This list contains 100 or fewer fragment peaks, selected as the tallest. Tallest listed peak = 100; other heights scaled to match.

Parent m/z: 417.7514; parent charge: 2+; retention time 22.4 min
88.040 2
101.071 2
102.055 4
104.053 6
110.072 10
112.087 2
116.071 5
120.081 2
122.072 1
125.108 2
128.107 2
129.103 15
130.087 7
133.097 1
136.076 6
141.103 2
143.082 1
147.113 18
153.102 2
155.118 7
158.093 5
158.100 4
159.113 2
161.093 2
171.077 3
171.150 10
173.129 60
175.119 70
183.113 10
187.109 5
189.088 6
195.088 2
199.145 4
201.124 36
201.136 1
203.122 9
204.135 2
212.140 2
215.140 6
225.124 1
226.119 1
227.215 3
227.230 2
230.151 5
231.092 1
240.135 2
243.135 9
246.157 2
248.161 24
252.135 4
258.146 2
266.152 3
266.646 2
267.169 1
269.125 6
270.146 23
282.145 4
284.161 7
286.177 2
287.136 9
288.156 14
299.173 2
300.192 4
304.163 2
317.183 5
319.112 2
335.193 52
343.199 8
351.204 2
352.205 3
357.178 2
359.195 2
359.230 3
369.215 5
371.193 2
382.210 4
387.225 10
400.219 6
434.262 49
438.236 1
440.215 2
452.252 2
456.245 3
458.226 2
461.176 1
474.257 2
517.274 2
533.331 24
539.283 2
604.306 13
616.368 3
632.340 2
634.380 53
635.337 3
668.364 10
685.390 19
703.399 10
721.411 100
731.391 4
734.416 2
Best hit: ISTVVSTK - secure
Modified residues: none
Formula: C36H67N9O13
Monoisotopic mass: 833.4858 Da
Share of listed intensity explained: 63%
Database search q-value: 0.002
Protein: Signal recognition particle 14 kDa protein (srp14, Q4V9I5)
Position in protein: 67-74
Precursor neutral mass: 833.488 Da
Residues whose order the peaks leave open: none
Peak annotations: y1-H2O 129.103, y1-NH3 130.087, y1 147.113, int. VS-CO 159.113, int. ST-CO 161.093, int. ST-H2O 171.077, int. VV-CO 171.150, a2 173.129, b2-H2O 183.113, int. VS 187.109, int. ST 189.088, int. VV 199.145, b2 201.124, y2-H2O 230.151, y2 248.161, y5(2+) 267.169, int. STV-H2O 270.146, b3-H2O 284.161, int. VVS 286.177, int. STV 288.156, int. TVV 300.192, y3-H2O 317.183, y3 335.193, y7-H2O(2+) 352.205, int. STVV 387.225, y4 434.262, y5 533.331, y6-H2O 616.368, y6 634.380, y7-H2O 703.399, y7 721.411

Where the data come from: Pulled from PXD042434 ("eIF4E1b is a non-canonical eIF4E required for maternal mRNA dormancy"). The analysed material came from Danio rerio. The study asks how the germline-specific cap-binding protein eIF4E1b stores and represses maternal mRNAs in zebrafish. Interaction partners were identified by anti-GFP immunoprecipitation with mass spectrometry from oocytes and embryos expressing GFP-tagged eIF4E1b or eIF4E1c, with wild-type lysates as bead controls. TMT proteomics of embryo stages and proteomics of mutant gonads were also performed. Digested with trypsin. The spectra were recorded with HCD fragmentation.